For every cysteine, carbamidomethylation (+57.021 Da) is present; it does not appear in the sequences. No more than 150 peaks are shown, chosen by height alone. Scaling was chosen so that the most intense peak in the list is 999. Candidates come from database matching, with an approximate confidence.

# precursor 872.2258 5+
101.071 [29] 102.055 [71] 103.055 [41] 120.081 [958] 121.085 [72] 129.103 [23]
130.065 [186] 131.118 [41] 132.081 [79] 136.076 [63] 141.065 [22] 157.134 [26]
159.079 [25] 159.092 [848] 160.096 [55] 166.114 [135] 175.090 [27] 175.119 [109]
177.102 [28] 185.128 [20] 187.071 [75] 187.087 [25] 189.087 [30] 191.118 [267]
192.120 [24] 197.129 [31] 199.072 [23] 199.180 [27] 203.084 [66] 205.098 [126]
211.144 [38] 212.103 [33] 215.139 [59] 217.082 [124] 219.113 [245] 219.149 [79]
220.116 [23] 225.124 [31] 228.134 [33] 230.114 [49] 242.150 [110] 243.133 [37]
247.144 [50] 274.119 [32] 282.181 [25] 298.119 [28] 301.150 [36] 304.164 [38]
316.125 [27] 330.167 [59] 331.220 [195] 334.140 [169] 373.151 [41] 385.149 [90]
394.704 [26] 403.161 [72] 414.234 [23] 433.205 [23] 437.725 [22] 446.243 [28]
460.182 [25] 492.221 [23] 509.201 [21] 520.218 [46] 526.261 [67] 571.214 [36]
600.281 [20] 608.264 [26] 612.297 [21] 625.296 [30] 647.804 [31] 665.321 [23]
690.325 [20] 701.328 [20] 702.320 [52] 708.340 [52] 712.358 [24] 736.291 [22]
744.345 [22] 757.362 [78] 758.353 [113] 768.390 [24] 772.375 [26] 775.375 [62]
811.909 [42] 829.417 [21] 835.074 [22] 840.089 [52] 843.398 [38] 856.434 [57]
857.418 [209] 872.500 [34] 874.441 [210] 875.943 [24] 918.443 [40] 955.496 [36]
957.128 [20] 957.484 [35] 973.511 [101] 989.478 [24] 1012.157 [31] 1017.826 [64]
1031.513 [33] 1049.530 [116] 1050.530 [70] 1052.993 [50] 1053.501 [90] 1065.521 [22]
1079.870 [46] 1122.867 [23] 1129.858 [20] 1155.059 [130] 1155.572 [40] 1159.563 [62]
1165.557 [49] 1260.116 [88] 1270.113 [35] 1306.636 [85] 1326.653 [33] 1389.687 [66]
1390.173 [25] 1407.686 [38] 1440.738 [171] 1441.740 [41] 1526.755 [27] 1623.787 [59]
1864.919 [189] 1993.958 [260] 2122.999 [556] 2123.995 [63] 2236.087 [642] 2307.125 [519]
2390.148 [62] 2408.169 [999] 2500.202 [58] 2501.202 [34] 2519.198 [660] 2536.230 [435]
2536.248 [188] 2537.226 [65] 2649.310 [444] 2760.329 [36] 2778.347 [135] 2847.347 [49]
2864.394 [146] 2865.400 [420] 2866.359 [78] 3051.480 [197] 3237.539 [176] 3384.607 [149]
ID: AFINGNTGVVFGEWSEIQTAIEENQSKIEDYVVENDRR
Reliability: 0.99
Competing matches: n/a
PTMs: none; Elemental formula: C190H290N52O66; Error: -0.2 ppm; Explained intensity: 81%; Backbone bonds with an ion: 26 of 37; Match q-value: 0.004; Protein: 2,3,4,5-tetrahydropyridine-2,6-dicarboxylate N-acetyltransferase (dapH, O34981); Precursor neutral mass: 4356.093 Da
Ion assignments: immonium Q (101.071), immonium E (102.055), immonium F (120.081), immonium F M+1 (121.085), immonium Y (136.076), internal-AI-CO (157.134), immonium W (159.092), immonium W M+1 (160.096), y(2)++ (166.114), y(1) (175.119), internal-FG-CO (177.102), internal-AI (185.128), internal-GE (187.071), internal-SE-CO (189.087), a(2) (191.118), a(2) M+1 (192.120), internal-SE-H2O (199.072), internal-FG (205.098), internal-QT-H2O (212.103), internal-EI-CO (215.139), internal-SE (217.082), b(2) (219.113), internal-VF-CO (219.149), b(2) M+1 (220.116), internal-EI-H2O (225.124), internal-IN (228.134), internal-QT (230.114), internal-IQ (242.150), internal-EI (243.133), internal-VF (247.144), internal-WS (274.119), internal-QTA (301.150), internal-VFG (304.164), internal-SEI (330.167), y(2) (331.220), internal-FGE (334.140), internal-GEW (373.151), internal-EWS-H2O (385.149), y(6)++ (394.704), internal-EWS (403.161), internal-IQTA (414.234), b(4) (446.243), internal-GEWS (460.182), internal-FGEW (520.218), b(6)-NH3 (600.281), y(10)++ (647.804), y(16)+++ (665.321), b(7)-NH3 (701.328), y(17)+++ (708.340), b(8)-H2O (757.362), b(8)-NH3 (758.353), y(12)++ (768.390), b(8) (775.375), y(13)++ (811.909), b(9)-H2O (856.434), b(9)-NH3 (857.418), b(9) (874.441), y(14)++ (875.943), b(10)-H2O (955.496), b(10) (973.511), y(25)+++ (1017.826), y(17)-H2O++ (1052.993), y(17)-NH3++ (1053.501), y(9) (1165.557), y(21)-NH3++ (1260.116), b(13) (1306.636), y(23)++ (1389.687), y(11) (1407.686), y(15) (1864.919), y(16) (1993.958), y(17) (2122.999), y(17) M+1 (2123.995), y(18) (2236.087), y(19) (2307.125), y(20)-H2O (2390.148), y(20) (2408.169), y(21)-NH3 (2519.198), y(21) (2536.230), y(21) M+1 (2537.226), y(22) (2649.310), y(23)-H2O (2760.329), y(23) (2778.347), y(24) (2865.400), y(25) (3051.480), y(27) (3237.539), y(28) (3384.607)

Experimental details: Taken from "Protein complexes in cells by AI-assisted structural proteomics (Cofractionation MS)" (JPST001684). Sample origin: Bacillus subtilis subsp. subtilis str. 168. Sample details: strain: 168. The proteins underwent trypsin digestion. Instrument | Q Exactive.